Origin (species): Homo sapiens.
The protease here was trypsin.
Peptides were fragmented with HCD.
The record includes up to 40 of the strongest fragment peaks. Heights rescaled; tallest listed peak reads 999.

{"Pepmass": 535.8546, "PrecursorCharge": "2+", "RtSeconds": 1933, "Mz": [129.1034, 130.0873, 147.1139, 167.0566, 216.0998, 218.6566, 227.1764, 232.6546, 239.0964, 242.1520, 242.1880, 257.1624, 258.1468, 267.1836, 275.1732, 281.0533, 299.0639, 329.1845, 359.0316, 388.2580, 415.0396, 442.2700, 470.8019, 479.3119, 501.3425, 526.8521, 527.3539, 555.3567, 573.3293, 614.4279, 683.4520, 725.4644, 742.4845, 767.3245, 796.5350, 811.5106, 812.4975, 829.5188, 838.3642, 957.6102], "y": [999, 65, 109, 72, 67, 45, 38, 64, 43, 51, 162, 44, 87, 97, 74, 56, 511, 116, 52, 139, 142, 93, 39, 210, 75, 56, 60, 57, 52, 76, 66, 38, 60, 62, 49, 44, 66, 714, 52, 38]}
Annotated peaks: y1-18 129.1034, y1-17 130.0873, y1 147.1139, SQ internal 216.0998, LL internal 227.1764, QL internal 242.1520, b2 242.1880, y2-18 257.1624, y2-17 258.1468, y2 275.1732, SQL internal 329.1845, y3 388.2580, SQLL internal 442.2700, y8-17^2+ 470.8019, y8^2+ 479.3119, y4 501.3425, prec-18^2+ 526.8521, prec-18^2+ isotope 527.3539, y5 614.4279, b6 683.4520, y6-17 725.4644, y6 742.4845, b7 796.5350, y7-18 811.5106, y7-17 812.4975, y7 829.5188, y8 957.6102
Peptide call: LKSQLLLQK
Reliability: almost certain, 99%
Modifications: none
Formula: C49H91N13O13
Calculated mass: 1069.6859 Da
Explained intensity: 74%
Bonds covered: 8 of 8
Protein: Myosin light chain kinase 3 (MYLK3, Q32MK0)